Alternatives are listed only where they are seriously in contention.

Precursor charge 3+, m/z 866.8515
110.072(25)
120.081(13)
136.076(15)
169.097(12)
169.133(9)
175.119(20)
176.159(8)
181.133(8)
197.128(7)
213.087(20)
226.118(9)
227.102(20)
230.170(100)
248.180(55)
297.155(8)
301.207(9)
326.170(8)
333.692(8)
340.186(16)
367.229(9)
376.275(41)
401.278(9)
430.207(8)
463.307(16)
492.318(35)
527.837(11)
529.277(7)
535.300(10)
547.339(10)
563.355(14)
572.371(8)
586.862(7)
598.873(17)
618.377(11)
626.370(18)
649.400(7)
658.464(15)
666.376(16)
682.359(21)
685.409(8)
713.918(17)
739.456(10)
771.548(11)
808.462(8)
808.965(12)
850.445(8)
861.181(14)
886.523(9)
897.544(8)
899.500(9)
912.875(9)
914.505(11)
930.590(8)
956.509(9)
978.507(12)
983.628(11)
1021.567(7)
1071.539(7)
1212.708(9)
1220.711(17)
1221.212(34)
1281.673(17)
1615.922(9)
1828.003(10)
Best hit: (+229.16)-AK(+229.16)LPDAAATELEELVGK(+229.16)R, very high, 99%
Mods: a TMT 6/10/11-plex tag on the N-terminus, a TMT 6/10/11-plex tag on K2 and a TMT 6/10/11-plex tag on K17 | Chemical formula: C107[13C]12H203N26[15N]3O34 | Mass error: -1.3 ppm | Matched intensity: 41% | Bonds covered: 12 of 17 | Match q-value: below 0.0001 | Neutral mass: 2597.533 Da
Assignments:
175.119,y1+
401.278,y5++
930.590,y6+
586.862,y8++
1615.922,y13+
808.462,y13++
1828.003,y15+
914.505,y15++
301.207,b1+
658.464,b2+
771.548,b3+
983.628,b5+
492.318,b5++
527.837,b6++
563.355,b7++
598.873,b8++
649.400,b9++
713.918,b10++
899.500,b13++
1212.708,b17++
572.371,y3-NH3+
861.181,precursor-NH3+++
326.170,int LPD
230.170,whole tag
808.965,y13++ iso1
Probably co-isolated: (+229.16)-HIADLAGNPDLVLPVPAFNVINGGSHAGNK(+229.16) (4+), giving y1+ 376.275, y3+ 547.339, y4+ 618.377, b4+ 666.376, y8+ 956.509, b8+ 1021.567

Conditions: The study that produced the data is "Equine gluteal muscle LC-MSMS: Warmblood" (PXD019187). Material from Equus caballus was analysed. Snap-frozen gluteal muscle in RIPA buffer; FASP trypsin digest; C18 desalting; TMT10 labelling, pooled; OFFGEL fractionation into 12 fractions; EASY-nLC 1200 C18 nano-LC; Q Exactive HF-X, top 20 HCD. Experimental condition: strain: Warmblood; material: gluteus medius muscle; mixed groups: myofibrillar myopathy and control horses in one TMT10 set; extract: RIPA buffer protein extract, tryptic peptides. Protein digestion was performed with trypsin.